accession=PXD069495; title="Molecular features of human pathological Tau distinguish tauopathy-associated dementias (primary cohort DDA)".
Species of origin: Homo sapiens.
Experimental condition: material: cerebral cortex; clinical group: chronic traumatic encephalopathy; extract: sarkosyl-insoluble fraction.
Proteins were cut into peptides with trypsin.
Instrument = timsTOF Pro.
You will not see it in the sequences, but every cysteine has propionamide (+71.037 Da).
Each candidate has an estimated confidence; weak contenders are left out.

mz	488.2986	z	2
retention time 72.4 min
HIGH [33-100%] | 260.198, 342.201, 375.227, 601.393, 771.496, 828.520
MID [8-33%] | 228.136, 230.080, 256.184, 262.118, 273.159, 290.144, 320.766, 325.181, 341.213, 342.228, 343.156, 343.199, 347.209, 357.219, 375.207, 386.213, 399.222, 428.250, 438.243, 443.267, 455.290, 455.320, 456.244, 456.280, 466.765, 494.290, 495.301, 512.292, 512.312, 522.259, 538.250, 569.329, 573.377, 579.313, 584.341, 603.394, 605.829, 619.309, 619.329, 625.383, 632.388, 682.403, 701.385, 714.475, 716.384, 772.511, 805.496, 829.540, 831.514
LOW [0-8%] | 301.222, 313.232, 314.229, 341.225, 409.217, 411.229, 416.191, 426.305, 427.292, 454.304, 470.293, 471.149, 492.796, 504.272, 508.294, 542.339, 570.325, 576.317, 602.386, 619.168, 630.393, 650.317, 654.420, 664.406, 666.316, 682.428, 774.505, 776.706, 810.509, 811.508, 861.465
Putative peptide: FGGLILDIK [0.99]
Modified residues: none
Elemental formula: C47H78N10O12
Error: +2.6 ppm
Bonds covered: 6 of 8
Peptide ends: one end was not made by the enzyme
What each peak is:
ion	m/z
y2	260.198
y3	375.227
y5	601.393
y6	714.475
y7	771.496
y8	828.520
b3	262.118
b4	375.207
b7	716.384
y3-H2O	357.219
y4-H2O	470.293
y8-H2O	810.509
y8-NH3	811.508
a4	347.209
internal GGL	228.136
internal ILD	342.201
internal LILD	455.290